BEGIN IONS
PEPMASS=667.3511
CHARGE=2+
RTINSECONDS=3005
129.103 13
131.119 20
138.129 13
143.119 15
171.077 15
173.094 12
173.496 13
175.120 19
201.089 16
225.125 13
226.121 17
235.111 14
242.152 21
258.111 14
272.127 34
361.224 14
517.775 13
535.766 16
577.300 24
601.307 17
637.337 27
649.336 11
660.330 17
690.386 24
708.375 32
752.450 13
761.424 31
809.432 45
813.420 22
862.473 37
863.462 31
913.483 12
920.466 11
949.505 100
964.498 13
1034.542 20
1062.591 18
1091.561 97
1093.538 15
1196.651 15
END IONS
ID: EAALSTALSEK(cm)R
Posterior probability: 75%
Competing matches: n/a
Observed mass: 1332.688 Da
Annotation: 173.094 -> a2 | 175.120 -> y1 | 201.089 -> b2 | 272.127 -> b3 | 361.224 -> y2 | 577.300 -> y4 | 690.386 -> y5 | 761.424 -> y6 | 862.473 -> y7 | 949.505 -> y8 | 1062.591 -> y9

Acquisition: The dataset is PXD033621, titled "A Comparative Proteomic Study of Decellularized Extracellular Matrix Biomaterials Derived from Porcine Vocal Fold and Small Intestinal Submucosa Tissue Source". Species sampled: Sus scrofa. Experimental condition: material: small intestinal submucosa; treatment: decellularized (commercial). Peptides were produced with trypsin as the protease. The instrument used was Orbitrap Fusion.